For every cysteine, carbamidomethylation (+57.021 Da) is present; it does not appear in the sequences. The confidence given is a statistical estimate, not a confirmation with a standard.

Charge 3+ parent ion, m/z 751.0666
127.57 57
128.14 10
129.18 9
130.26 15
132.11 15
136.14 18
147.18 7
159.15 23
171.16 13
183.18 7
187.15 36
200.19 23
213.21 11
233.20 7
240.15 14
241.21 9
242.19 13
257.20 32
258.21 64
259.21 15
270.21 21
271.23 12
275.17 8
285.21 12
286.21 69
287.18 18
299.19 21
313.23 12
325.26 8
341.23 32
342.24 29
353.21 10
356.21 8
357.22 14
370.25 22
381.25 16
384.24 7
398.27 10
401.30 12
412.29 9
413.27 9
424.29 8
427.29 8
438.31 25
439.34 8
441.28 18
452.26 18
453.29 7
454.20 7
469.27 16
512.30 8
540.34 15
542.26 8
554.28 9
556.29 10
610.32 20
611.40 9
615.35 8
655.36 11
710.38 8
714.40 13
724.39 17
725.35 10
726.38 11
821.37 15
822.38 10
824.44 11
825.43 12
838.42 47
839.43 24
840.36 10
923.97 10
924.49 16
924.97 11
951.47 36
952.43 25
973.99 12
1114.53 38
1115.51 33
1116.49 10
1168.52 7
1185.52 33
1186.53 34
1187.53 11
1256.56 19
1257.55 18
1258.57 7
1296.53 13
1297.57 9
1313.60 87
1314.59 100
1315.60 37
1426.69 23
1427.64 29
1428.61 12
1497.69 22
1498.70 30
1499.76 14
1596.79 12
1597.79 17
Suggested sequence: VWAQGIVAIGAAYLNNGDYKK (confidence 99%)
PTMs: none; Chemical formula: C104H159N27O29; Calculated monoisotopic mass: 2250.1797 Da; Explained intensity: 43%; Bond coverage: 17 of 20; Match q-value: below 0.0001; From protein: Phosphoribosyl-AMP cyclohydrolase (Tery_2918, Q110I9); Protein positions: 36-56; Species: Trichodesmium erythraeum; Neutral mass: 2250.178 Da; Residues the ladder does not order: V1-W2, Q4-G5, G17-D18
Labelled peaks: 147.18 y1, 275.17 y2, 438.31 y3, 610.32 y5, 724.39 y6, 838.42 y7, 951.47 y8, 1114.53 y9, 1185.52 y10, 1256.56 y11, 1313.60 y12, 1426.69 y13, 1497.69 y14, 1596.79 y15, 286.21 b2, 357.22 b3, 542.26 b5, 655.36 b6, 825.43 b8, 257.20 y2-H2O, 1168.52 y10-NH3, 258.21 a2, 726.38 a7, 821.37 b16++ or y7-NH3, 136.14 imm. Y, 159.15 imm. W, 439.34 y3 M+1, 611.40 y5 M+1, 725.35 y6 M+1, 839.43 y7 M+1, 952.43 y8 M+1, 1115.51 y9 M+1, 1257.55 y11 M+1

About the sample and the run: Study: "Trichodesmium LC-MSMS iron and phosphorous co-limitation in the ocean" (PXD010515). Biological source: Trichodesmium erythraeum IMS101. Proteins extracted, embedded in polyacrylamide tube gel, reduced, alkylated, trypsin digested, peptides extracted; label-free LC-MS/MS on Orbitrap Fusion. Sample details: strain: IMS101. Proteins were proteolysed with trypsin. Instrument = Orbitrap Fusion. The fragment scans are low resolution (about ±0.5 m/z).